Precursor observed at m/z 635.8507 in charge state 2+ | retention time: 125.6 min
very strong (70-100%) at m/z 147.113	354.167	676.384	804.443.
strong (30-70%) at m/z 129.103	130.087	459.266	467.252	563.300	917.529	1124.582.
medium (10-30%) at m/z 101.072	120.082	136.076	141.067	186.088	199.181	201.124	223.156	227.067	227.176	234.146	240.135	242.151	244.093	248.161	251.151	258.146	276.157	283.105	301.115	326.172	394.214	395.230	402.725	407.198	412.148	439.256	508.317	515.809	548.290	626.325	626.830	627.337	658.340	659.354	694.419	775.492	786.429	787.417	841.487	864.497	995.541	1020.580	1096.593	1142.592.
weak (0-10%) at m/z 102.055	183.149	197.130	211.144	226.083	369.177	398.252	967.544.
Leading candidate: [Gln->pyro-Glu]-QELLQLRMEK, 99%
Modified residues: cyclisation to pyroglutamate on the N-terminus
Precursor error: +9.2 ppm
Matched intensity: 70%
Backbone bonds with an ion: 8 of 9
Protein match: Cingulin (CGN, Q9P2M7)
Taxon: Homo sapiens
Observed mass: 1269.687 Da
Peak assignments:
  804.443 y6
  147.113 y1
  676.384 y5
  354.167 b3
  129.103 y1-H2O
  130.087 y1-NH3
  563.300 y4
  459.266 y7^2
  1124.582 b9
  467.252 b4
  917.529 y7
  627.337 prec-NH3^2
  787.417 y6-NH3
  242.151 LQ internal
  515.809 y8^2
  326.172 a3
  439.256 a4
  864.497 b7
  101.072 imm. Q
  258.146 y2-H2O
  402.725 y6^2
  786.429 y6-H2O
  407.198 y3
  199.181 LL-CO internal
  659.354 y5-NH3
  995.541 b8
  1096.593 a9
  276.157 y2
  394.214 y6-NH3^2
  227.176 LL internal
  398.252 QLR internal
  102.055 imm. E
  967.544 a8

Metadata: Taxonomy: Homo sapiens. Conditions of this sample: method: Q Exactive, LC-MS/MS. Protein cleavage by trypsin. The fragments were produced by HCD.